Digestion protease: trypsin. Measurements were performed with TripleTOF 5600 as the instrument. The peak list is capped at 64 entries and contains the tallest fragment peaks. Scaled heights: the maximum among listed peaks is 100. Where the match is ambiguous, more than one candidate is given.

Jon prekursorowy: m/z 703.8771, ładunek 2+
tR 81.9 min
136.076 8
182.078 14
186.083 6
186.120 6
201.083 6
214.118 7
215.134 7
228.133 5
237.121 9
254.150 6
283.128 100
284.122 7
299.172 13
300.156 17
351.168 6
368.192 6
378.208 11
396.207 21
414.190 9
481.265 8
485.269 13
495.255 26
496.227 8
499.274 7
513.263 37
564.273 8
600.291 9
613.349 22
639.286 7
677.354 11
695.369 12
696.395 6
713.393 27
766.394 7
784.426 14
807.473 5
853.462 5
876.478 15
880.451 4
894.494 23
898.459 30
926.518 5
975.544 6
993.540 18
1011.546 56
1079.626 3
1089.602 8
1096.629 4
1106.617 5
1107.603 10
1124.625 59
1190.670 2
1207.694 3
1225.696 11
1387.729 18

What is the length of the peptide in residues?
A total of 13 residues.

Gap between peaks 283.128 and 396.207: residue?
The residue mass of leucine or isoleucine (L/I) is 113.084, which matches the gap of 113.079.

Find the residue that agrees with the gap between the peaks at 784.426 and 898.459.
The interval measures 114.033 and matches asparagine (N), residue mass 114.043.

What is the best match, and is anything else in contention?
1) EAVNVSLANLLTY (99%)

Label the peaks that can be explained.
* 136.076 = Imm-Y
* 182.078 = y1
* 201.083 = b2
* 214.118 = VN internal
* 228.133 = NL internal
* 283.128 = y2
* 299.172 = LAN internal
* 300.156 = b3
* 378.208 = y3-H2O
* 396.207 = y3
* 414.190 = b4
* 485.269 = a5
* 495.255 = b5-H2O
* 513.263 = b5
* 600.291 = b6
* 677.354 = y6-NH3
* 695.369 = precursor-NH3++
* 713.393 = b7
* 766.394 = b8-H2O
* 784.426 = b8
* 807.473 = y7
* 876.478 = y8-H2O
* 880.451 = b9-H2O
* 894.494 = y8
* 898.459 = b9
* 975.544 = y9-H2O
* 993.540 = b10-H2O
* 1011.546 = b10
* 1089.602 = y10-H2O
* 1096.629 = a11
* 1106.617 = b11-H2O
* 1107.603 = y10
* 1124.625 = b11
* 1225.696 = b12

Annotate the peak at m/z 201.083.
Ion: b2. m/z: 201.083. Corresponds to the first 2 residues (EA), charge 1+.